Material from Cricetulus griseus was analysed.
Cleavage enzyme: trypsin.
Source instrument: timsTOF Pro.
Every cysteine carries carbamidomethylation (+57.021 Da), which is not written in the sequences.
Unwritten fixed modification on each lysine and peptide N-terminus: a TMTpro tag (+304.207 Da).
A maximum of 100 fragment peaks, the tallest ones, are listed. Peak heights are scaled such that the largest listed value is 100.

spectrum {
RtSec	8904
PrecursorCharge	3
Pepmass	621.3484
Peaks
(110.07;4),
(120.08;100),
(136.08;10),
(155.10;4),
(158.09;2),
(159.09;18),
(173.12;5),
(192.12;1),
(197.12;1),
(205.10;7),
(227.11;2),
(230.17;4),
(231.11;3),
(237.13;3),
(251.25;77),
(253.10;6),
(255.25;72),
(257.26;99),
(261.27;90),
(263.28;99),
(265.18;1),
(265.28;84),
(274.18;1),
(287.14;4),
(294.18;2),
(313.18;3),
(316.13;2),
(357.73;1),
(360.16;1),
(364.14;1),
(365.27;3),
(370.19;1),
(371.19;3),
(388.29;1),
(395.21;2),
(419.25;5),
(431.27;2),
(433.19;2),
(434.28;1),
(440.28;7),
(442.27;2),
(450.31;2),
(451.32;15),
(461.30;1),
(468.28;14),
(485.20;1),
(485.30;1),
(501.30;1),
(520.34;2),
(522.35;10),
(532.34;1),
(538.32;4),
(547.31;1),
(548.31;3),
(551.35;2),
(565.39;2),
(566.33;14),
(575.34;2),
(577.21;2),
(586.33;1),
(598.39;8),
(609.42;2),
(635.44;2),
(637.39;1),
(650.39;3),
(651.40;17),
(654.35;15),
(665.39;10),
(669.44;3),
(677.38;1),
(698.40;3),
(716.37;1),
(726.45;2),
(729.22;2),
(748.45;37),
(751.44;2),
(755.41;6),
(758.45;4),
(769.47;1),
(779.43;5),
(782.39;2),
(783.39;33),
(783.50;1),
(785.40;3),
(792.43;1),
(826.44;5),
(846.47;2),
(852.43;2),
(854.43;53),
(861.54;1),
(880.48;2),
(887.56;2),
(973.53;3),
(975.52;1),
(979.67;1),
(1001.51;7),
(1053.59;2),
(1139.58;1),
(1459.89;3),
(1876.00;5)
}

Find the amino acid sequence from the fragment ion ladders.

Converting the precursor at m/z 621.3484 (3+) to neutral mass gives 1861.023 Da.

Beginning at water plus a proton (19.018), read the y ions from the C-terminus:
y1 451.32: +432.30 = K(+304.21)
y2 522.35: +71.03 = A
y3 651.40: +129.05 = E
y4 748.45: +97.05 = P
y5 861.54: +113.09 = L/I
Interval from the last y ion to the full peptide (MH+): 1000.49 = a stretch that the mass alone does not identify

b series, read from the N-terminus, starting from a proton (1.007):
b1 468.28: +467.27 = Y with the terminal +304.21
b2 654.35: +186.07 = W
b3 783.39: +129.04 = E
b4 854.43: +71.04 = A
b5 1001.51: +147.08 = F

Matched peptide: YWEAFLPEAK. Calculated mass: 1861.027 Da. These steps cannot tell L from I.

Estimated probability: 0.99
Fragment assignments: y1 451.32 | y2 522.35 | y3 651.40 | y4 748.45 | y5 861.54 | y5^2 431.27 | b1 468.28 | b2 654.35 | b3 783.39 | b4 854.43 | b5 1001.51 | a1 440.28 | a3 755.41 | a4 826.44 | Imm-F 120.08 | Imm-Y 136.08 | Imm-W 159.09